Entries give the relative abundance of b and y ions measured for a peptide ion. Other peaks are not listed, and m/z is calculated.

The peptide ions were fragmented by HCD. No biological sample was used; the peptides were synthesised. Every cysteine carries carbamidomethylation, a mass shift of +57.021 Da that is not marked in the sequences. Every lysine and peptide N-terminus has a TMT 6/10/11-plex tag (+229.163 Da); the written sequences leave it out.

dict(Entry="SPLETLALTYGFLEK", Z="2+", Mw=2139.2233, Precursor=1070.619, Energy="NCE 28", peakList=[(317.20,0.947,"b1"),(376.28,1.000,"y1"),(505.32,0.386,"y2"),(527.34,0.158,"b3"),(600.35,0.053,"y8++"),(618.40,0.316,"y3"),(656.38,0.597,"b4"),(757.43,0.281,"b5"),(765.47,0.193,"y4"),(822.49,0.631,"y5"),(870.51,0.456,"b6"),(912.52,0.175,"y14++"),(941.55,0.579,"b7"),(985.56,0.404,"y6"),(1054.63,0.807,"b8"),(1086.60,0.877,"y7"),(1155.68,0.263,"b9"),(1199.69,0.438,"y8"),(1270.72,0.404,"y9"),(1318.75,0.105,"b10"),(1375.77,0.140,"b11"),(1383.81,0.158,"y10"),(1484.86,0.316,"y11"),(1522.84,0.088,"b12"),(1613.90,0.088,"y12"),(1635.92,0.070,"b13"),(1764.96,0.088,"b14"),(1824.04,0.158,"y14")])

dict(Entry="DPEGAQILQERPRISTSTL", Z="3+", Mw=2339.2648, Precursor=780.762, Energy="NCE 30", peakList=[(132.10,0.056,"y1"),(233.15,0.124,"y2"),(320.18,0.011,"y3"),(345.20,1.000,"b1"),(442.25,0.011,"b2"),(515.80,0.259,"y9++"),(571.29,0.112,"b3"),(580.33,0.022,"y10++"),(628.31,0.112,"b4"),(644.35,0.022,"y11++"),(699.35,0.124,"b5"),(700.90,0.022,"y12++"),(733.89,0.157,"b11++"),(757.44,0.034,"y13++"),(821.47,0.011,"y14++"),(827.41,0.225,"b6"),(856.99,0.011,"y15++"),(860.47,0.011,"b13++"),(874.50,0.112,"y8"),(885.50,0.124,"y16++"),(940.49,0.079,"b7"),(950.02,0.011,"y17++"),(998.54,0.876,"y18++"),(1030.60,0.011,"y9"),(1053.58,0.034,"b8"),(1310.68,0.034,"b10")])

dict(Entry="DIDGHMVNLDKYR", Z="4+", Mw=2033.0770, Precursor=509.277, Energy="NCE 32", peakList=[(175.12,0.100,"y1"),(345.20,0.070,"b1"),(348.22,0.240,"y3++"),(384.20,0.500,"b5++"),(405.74,0.020,"y4++"),(449.72,0.110,"b6++"),(458.28,0.050,"b2"),(462.28,0.020,"y5++"),(468.93,0.120,"y9+++"),(487.93,0.310,"y10+++"),(499.25,0.040,"b7++"),(519.30,0.260,"y6++"),(526.27,0.020,"y11+++"),(556.27,0.060,"b8++"),(563.97,0.040,"y12+++"),(566.31,0.040,"b11+++"),(568.83,0.770,"y7++"),(573.31,0.390,"b3"),(612.82,0.020,"b9++"),(620.66,0.030,"b12+++"),(630.33,0.520,"b4"),(634.36,1.000,"y8++"),(702.88,0.030,"y9++"),(767.39,0.080,"b5"),(788.91,0.020,"y11++")])

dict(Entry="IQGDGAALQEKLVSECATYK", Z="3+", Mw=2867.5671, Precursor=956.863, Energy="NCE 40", peakList=[(343.25,0.860,"b1"),(376.28,0.970,"y1"),(471.31,0.460,"b2"),(528.33,0.140,"b3"),(539.34,0.510,"y2"),(640.39,0.400,"y3"),(643.36,1.000,"b4"),(700.38,0.270,"b5"),(711.42,0.270,"y4"),(771.42,0.710,"b6"),(785.45,0.630,"b11++"),(828.97,0.140,"y10++"),(842.00,0.350,"b12++"),(842.46,0.800,"b7"),(871.45,0.380,"y5"),(891.53,0.230,"b13++"),(893.49,0.060,"y11++"),(935.05,0.080,"b14++"),(955.54,0.350,"b8"),(957.52,0.270,"y12++"),(999.57,0.120,"b15++"),(1000.50,0.220,"y6"),(1049.58,0.050,"y14++"),(1079.58,0.070,"b16++"),(1083.60,0.270,"b9"),(1087.53,0.780,"y7"),(1113.61,0.150,"y16++"),(1115.10,0.050,"b17++"),(1165.62,0.040,"b18++"),(1186.60,0.370,"y8"),(1199.64,0.050,"y18++"),(1212.64,0.350,"b10"),(1263.67,0.040,"y19++"),(1299.68,0.200,"y9")])

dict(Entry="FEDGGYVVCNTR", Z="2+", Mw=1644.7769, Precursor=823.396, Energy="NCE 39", peakList=[(175.12,0.380,"y1"),(276.17,0.100,"y2"),(377.24,0.300,"b1"),(390.21,0.080,"y3"),(506.28,0.240,"b2"),(550.24,0.120,"y4"),(621.31,0.630,"b3"),(649.31,0.110,"y5"),(678.33,0.070,"b4"),(735.35,0.440,"b5"),(748.38,0.060,"y6"),(898.41,0.790,"b6"),(968.46,0.040,"y8"),(997.48,0.480,"b7"),(1025.48,1.000,"y9"),(1096.55,0.190,"b8"),(1140.51,0.180,"y10"),(1269.55,0.190,"y11")])

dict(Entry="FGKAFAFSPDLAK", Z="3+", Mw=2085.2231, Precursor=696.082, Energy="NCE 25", peakList=[(376.28,0.110,"y1"),(377.24,0.030,"b1"),(386.74,0.130,"y5++"),(430.26,0.060,"y6++"),(431.78,0.080,"b4++"),(447.31,0.110,"y2"),(505.32,0.150,"b5++"),(540.83,0.300,"b6++"),(560.40,0.310,"y3"),(614.37,0.390,"b7++"),(657.88,1.000,"b8++"),(675.42,0.090,"y4"),(763.92,0.430,"b10++"),(772.48,0.490,"y5"),(820.47,0.140,"b11++"),(855.50,0.070,"y12++"),(855.98,0.170,"b12++"),(859.51,0.200,"y6"),(1006.58,0.120,"y7"),(1077.61,0.060,"y8"),(1080.66,0.050,"b6"),(1227.73,0.030,"b7"),(1314.76,0.060,"b8")])